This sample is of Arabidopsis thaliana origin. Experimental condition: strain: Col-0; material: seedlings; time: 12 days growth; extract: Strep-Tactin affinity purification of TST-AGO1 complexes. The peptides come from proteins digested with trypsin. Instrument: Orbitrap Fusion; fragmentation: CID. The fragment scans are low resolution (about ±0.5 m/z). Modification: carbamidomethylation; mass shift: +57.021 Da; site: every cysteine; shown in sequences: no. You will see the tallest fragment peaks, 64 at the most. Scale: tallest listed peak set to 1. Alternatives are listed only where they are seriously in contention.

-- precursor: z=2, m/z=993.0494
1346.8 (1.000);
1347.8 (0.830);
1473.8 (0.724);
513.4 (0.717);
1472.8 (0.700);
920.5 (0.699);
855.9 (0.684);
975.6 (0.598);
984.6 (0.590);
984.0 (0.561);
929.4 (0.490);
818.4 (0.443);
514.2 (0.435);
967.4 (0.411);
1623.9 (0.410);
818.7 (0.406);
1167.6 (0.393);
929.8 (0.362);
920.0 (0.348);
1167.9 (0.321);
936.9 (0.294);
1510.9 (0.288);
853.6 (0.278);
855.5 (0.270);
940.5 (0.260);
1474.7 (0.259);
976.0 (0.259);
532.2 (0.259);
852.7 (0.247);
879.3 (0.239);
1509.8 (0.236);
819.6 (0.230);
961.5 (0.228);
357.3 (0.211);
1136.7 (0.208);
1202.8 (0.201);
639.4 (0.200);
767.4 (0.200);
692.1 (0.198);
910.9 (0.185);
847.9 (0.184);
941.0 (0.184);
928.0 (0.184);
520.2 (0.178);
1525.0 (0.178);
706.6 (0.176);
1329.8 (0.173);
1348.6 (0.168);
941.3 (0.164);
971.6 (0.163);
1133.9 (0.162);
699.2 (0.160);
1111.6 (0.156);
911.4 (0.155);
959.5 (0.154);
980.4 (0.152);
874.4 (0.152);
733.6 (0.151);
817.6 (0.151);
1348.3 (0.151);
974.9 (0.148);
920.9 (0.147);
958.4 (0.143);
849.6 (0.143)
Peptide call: LRKDPLESIDSGVLVSEK
Posterior probability: 0.90
Mods: none; Theoretical neutral mass: 1984.0841 Da; Error: +0.1 ppm; Intensity explained: 23%; Backbone bonds with an ion: 5 of 17; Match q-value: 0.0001; Observed mass: 1984.084 Da; Residues the ladder does not order: L1-D4, P5-E7, S8-D10, S11-S16
Marked peaks:
y14+ iso1	1473.8
b4+	513.4
y14+	1472.8
p-H2O++	984.0
y8+	818.4
b10+	1167.6
b17++	920.0
b16++	855.5
b7+	852.7
b6-NH3+	706.6